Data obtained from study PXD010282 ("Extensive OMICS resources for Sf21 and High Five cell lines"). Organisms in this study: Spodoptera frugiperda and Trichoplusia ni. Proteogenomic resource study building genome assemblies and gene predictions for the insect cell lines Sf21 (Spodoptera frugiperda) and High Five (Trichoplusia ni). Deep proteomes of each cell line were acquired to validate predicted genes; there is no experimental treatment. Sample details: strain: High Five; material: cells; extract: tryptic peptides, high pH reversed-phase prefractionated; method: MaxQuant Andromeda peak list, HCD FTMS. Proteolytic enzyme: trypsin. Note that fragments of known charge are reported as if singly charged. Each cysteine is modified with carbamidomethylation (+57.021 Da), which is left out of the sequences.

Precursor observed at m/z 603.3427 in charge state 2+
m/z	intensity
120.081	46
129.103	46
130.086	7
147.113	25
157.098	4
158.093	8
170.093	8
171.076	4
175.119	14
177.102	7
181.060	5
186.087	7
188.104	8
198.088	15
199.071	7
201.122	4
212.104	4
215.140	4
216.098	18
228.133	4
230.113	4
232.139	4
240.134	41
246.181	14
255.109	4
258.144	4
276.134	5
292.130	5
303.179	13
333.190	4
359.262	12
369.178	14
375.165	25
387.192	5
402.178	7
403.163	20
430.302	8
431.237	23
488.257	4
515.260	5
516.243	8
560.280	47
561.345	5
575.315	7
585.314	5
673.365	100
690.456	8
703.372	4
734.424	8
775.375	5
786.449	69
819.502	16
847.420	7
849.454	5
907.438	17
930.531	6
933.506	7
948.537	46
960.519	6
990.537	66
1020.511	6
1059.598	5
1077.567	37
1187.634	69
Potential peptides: {"EKEEFLALVK": "very high"}
PTMs: none
Chemical formula: C56H92N12O17
Bonds covered: 7 of 9
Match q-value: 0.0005
Protein match: E3 ubiquitin-protein ligase CHFR (LOC113497420, A0A7E5VWQ3)
Residues: 291-300
Neutral mass: 1204.671 Da
Stretches of unproven order: E1-K2, F5-L6
Interpreted peaks:
120.081	46	immonium F
129.103	46	y(1)-H2O
130.086	7	y(1)-NH3
147.113	25	y(1)
157.098	4	?
158.093	8	?
170.093	8	?
171.076	4	?
175.119	14	?
177.102	7	?
181.060	5	?
186.087	7	?
188.104	8	?
198.088	15	?
199.071	7	?
201.122	4	?
212.104	4	?
215.140	4	?
216.098	18	?
228.133	4	?
230.113	4	?
232.139	4	?
240.134	41	b(2)-H2O
246.181	14	y(2)
255.109	4	?
258.144	4	b(2)
276.134	5	?
292.130	5	?
303.179	13	?
333.190	4	?
359.262	12	y(3)
369.178	14	b(3)-H2O
375.165	25	?
387.192	5	b(3)
402.178	7	?
403.163	20	?
430.302	8	y(4)
431.237	23	?
488.257	4	?
515.260	5	?
516.243	8	?
560.280	47	?
561.345	5	?
575.315	7	?
585.314	5	?
673.365	100	?
690.456	8	y(6)
703.372	4	?
734.424	8	?
775.375	5	?
786.449	69	?
819.502	16	y(7)
847.420	7	b(7)
849.454	5	?
907.438	17	?
930.531	6	y(8)-H2O
933.506	7	?
948.537	46	y(8)
960.519	6	b(8)
990.537	66	?
1020.511	6	?
1059.598	5	y(9)-NH3
1077.567	37	?
1187.634	69	?